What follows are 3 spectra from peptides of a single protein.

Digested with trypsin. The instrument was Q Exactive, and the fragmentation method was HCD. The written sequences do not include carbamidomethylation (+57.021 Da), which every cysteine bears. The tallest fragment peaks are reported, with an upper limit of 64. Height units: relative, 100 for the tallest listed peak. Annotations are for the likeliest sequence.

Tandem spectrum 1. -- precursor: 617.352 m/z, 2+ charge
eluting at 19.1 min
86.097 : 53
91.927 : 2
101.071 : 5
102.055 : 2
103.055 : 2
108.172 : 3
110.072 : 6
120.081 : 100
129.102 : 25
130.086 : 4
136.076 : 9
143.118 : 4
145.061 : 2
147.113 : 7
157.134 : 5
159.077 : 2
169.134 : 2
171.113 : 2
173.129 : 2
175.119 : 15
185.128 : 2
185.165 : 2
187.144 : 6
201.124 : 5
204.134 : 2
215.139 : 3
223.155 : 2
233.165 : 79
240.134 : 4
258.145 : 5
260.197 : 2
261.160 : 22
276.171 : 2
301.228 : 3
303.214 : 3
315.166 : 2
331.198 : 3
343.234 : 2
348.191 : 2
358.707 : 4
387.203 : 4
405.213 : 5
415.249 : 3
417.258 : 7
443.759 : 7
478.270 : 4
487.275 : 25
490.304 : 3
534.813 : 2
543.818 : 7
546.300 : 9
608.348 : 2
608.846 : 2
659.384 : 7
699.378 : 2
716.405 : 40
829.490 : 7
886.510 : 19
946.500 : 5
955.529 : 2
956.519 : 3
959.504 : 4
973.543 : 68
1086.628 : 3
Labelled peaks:
175.119: y1 +R
303.214: y2 +K
417.258: y3 +N
546.300: y4 +E
659.384: y5 +L
716.405: y6 +G
358.707: y6^2
829.490: y7 +L
415.249: y7^2
886.510: y8 +G
443.759: y8^2
973.543: y9 +S
487.275: y9^2
1086.628: y10 +L
543.818: y10^2
261.160: b2 +FL
348.191: b3 +S
405.213: b4 +G
699.378: y6-17
955.529: y9-18
956.519: y9-17
478.270: y9-18^2
534.813: y10-18^2
387.203: b4-18
233.165: a2
608.348: parent-18^2
143.118: int GL-28
145.061: int SG
171.113: int GL
173.129: int LS-28
201.124: int LS
240.134: int LSG-18
258.145: int LSG
315.166: int SGLG
86.097: Imm-L/I
102.055: Imm-E
120.081: Imm-F
608.846: parent-18^2+i
Hits:
1. FLSGLGLENKR: secure

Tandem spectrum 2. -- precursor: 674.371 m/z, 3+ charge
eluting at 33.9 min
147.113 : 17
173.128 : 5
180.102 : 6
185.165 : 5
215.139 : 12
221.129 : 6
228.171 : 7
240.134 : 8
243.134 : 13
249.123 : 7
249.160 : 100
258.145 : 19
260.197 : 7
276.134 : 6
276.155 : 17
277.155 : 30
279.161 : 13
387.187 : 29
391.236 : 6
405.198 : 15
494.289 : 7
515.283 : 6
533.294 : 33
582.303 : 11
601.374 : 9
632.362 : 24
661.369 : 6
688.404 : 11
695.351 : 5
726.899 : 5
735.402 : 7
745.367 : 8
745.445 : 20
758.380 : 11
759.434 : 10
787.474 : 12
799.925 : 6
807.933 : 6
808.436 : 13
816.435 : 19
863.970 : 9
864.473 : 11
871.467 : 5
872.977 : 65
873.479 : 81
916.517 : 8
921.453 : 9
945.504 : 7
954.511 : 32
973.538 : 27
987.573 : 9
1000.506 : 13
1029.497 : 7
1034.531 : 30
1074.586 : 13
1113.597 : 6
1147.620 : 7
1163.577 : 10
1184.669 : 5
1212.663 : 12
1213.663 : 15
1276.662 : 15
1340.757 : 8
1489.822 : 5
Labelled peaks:
147.113: y1 +K
276.155: y2 +E
405.198: y3 +E
533.294: y4 +K
632.362: y5 +V
745.445: y6 +L
987.573: y8 +LE
494.289: y8^2
1213.663: y10 +PE
816.435: y13^2 +DRF
872.977: y14^2 +L
954.511: y15^2 +Y
277.155: b2 +LY
661.369: b5 +LDR
808.436: b6 +F
1034.531: b8 +PE
1147.620: b9 +L
1276.662: b10 +E
873.479: b14^2
258.145: y2-18
387.187: y3-18
515.283: y4-18
863.970: y14-18^2
945.504: y15-18^2
864.473: b14-18^2
249.160: a2
215.139: int EL-28
228.171: int VK
243.134: int EL
Hits:
1. LYLDRFPELELVKEEK: secure

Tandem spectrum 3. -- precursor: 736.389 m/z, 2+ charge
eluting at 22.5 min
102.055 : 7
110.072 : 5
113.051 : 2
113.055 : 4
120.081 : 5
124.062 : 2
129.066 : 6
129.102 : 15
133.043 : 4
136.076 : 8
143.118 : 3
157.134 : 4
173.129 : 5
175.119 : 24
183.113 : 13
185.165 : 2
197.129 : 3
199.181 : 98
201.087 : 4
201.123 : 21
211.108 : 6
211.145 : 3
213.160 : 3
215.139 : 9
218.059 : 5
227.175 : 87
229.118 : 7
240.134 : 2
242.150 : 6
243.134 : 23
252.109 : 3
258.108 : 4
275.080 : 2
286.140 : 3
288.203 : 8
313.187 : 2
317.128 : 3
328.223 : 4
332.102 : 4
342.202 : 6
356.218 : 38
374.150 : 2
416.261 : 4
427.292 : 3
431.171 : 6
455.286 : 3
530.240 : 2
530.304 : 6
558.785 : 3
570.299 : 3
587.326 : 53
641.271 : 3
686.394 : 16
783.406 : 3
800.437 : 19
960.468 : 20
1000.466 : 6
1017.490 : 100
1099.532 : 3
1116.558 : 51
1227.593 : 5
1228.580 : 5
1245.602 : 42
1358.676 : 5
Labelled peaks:
175.119: y1 +R
288.203: y2 +L
416.261: y3 +Q
530.304: y4 +N
587.326: y5 +G
686.394: y6 +V
800.437: y7 +N
960.468: y8 +C
1017.490: y9 +G
1116.558: y10 +V
558.785: y10^2
1245.602: y11 +E
1358.676: y12 +L
227.175: b2 +IL
356.218: b3 +E
455.286: b4 +V
570.299: y5-17
783.406: y7-17
1000.466: y9-17
1099.532: y10-17
1227.593: y11-18
1228.580: y11-17
199.181: a2
328.223: a3
427.292: a4
201.123: int EV-28
211.108: int EV-18
215.139: int LE-28
218.059: int GC
229.118: int EV
242.150: int QL
243.134: int LE
275.080: int CN
286.140: int EVG
317.128: int VGC
332.102: int GCN
342.202: int LEV
374.150: int CNV
431.171: int VGCN
102.055: Imm-E
133.043: Imm-C(cam)
Hits:
1. ILEVGCNVGNQLR: secure

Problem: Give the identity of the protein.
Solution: Pseudaminic acid biosynthesis-associated methylase (Cthe_2231, A3DHK4, Acetivibrio thermocellus).

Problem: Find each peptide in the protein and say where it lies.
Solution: FLSGLGLENKR (48-58), ILEVGCNVGNQLR (59-71), LYLDRFPELELVKEEK (180-195).

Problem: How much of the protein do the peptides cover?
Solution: They account for 40 of the protein's 214 residues (19%).